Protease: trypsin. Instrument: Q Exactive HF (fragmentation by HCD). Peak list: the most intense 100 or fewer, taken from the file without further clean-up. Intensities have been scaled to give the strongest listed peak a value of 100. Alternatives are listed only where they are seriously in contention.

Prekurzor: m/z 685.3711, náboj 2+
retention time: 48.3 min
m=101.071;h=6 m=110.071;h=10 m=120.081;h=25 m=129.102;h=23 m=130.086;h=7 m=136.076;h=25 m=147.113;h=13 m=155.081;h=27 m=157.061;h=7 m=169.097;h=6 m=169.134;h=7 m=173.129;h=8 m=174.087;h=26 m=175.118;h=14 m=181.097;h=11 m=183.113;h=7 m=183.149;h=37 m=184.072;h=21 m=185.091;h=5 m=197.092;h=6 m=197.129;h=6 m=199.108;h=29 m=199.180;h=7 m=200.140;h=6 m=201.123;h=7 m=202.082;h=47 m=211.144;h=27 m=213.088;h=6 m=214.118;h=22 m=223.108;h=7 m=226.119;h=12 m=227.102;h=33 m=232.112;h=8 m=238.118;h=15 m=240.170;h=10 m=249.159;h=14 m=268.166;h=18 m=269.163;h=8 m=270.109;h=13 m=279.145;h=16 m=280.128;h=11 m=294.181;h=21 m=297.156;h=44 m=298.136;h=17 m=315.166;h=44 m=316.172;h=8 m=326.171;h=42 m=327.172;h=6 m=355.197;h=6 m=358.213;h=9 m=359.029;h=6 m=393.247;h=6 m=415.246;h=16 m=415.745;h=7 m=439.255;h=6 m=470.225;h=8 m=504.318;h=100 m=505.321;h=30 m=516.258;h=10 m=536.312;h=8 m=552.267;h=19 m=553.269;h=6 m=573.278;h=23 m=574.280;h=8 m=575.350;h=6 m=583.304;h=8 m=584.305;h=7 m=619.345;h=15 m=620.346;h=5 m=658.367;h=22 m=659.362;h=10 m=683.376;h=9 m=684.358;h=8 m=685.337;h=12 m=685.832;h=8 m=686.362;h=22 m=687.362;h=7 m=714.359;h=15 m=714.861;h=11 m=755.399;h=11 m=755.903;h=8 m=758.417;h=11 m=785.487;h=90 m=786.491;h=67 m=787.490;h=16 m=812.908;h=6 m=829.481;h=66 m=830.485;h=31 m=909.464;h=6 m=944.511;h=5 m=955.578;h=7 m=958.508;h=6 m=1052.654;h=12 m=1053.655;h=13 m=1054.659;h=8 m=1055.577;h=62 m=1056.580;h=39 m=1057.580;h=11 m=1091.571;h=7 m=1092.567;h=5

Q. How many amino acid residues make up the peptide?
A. The peptide has 12 residues.

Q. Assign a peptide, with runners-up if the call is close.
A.
* NSIPEPIDPLFK: 0.99

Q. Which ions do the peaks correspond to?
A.
imm(F) 120.081
y1-H2O 129.102
y1-NH3 130.086
y1 147.113
a2 174.087
b2-H2O 184.072
b2 202.082
y2 294.181
b3-H2O 297.156
b3-NH3 298.136
b3 315.166
b3 iso1 316.172
PID internal 326.171
PID internal iso1 327.172
PLF internal 358.213
y7^2 415.246
y7^2 iso1 415.745
IDPL internal 439.255
y4 504.318
y4 iso1 505.321
PEPID internal 552.267
PEPID internal iso1 553.269
y5 619.345
y5 iso1 620.346
PIDPLF internal 683.376
y7 829.481
y7 iso1 830.485
y9 1055.577
y9 iso1 1056.580
y9 iso2 1057.580

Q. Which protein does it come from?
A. RANBP2-like and GRIP domain-containing protein 1 (RGPD1, P0DJD0), residues 611 to 622; it is shared, with other genes numbering 6.

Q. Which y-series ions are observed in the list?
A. y1, y2, y4, y5, y7 and y9.

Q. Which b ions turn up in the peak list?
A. b2 and b3.